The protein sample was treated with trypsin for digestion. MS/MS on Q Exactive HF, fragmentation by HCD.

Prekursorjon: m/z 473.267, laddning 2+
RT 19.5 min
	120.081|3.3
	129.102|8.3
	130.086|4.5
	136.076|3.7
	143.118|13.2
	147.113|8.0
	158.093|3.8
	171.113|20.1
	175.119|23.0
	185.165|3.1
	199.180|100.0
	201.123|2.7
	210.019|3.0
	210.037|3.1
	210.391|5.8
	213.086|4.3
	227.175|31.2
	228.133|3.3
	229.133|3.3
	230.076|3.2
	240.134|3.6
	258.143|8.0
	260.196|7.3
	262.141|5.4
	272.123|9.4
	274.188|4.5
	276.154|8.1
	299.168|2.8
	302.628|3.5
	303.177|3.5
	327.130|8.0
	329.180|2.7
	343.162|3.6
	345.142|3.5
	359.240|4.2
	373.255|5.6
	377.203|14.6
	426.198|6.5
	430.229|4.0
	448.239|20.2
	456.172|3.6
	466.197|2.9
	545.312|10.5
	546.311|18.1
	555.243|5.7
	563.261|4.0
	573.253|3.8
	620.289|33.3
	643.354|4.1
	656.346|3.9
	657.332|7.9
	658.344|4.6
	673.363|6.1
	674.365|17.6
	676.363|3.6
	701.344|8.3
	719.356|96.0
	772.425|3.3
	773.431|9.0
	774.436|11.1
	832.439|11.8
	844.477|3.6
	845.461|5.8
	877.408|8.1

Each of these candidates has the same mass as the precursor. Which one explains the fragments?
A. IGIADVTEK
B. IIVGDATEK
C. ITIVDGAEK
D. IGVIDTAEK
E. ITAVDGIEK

B. The b and y ions that match come to 5 for A, 9 for B, 3 for C, 7 for D and 3 for E.

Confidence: near certain
Explained peaks:
- y1-H2O, 129.102
- y1-NH3, 130.086
- y1, 147.113
- a2, 199.180
- b2, 227.175
- y2-H2O, 258.143
- internal VGD, 272.123
- y2, 276.154
- internal VGDA, 343.162
- internal GDAT, 345.142
- y3, 377.203
- y4-H2O, 430.229
- y4, 448.239
- y5, 563.261
- y6, 620.289
- y7-H2O, 701.344
- y7, 719.356
- y8, 832.439